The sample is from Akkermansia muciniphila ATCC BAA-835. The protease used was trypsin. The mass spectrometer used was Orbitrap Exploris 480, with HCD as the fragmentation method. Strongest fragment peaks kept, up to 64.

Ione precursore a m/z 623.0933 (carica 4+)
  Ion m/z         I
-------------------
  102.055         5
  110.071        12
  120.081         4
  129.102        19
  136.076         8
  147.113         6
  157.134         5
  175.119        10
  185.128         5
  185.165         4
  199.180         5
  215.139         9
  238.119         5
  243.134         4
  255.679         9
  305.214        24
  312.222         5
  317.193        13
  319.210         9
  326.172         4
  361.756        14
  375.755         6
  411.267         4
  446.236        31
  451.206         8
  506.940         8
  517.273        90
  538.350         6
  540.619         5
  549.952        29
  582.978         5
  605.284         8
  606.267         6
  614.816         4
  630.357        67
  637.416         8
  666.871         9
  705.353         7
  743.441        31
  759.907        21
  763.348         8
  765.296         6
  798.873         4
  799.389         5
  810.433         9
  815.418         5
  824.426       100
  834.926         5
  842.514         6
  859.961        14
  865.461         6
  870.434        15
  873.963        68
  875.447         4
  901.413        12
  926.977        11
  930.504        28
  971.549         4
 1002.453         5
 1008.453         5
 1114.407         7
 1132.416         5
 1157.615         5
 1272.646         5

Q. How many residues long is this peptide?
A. The peptide has 24 residues.

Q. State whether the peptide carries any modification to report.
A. None to report.

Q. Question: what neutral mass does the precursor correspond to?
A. 2488.344 Da; that is (m/z − 1.00728) times 4.

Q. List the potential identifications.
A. RGKPVVLAASTHDGEEVLIAEAAR [near certain, 99%]

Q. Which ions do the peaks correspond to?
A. 102.055 [immonium E], 110.071 [immonium H], 157.134 [int. LA-CO], 175.119 [y1], 185.128 [int. LA], 317.193 [y3], 319.210 [b6^2], 375.755 [b7^2], 411.267 [b8^2], 446.236 [y4], 506.940 [b15^3], 517.273 [y5], 538.350 [b5], 549.952 [b16^3], 582.978 [b17^3], 630.357 [y6], 637.416 [b6], 666.871 [b13^2], 705.353 [y13^2], 743.441 [y7], 759.907 [b15^2], 799.389 [y15^2], 815.418 [b16-H2O^2], 824.426 [b16^2], 834.926 [y16^2], 842.514 [y8], 865.461 [b17-NH3^2], 870.434 [y17^2], 873.963 [b17^2], 926.977 [y18^2], 930.504 [b18^2], 971.549 [y9], 1157.615 [y11], 1272.646 [y12]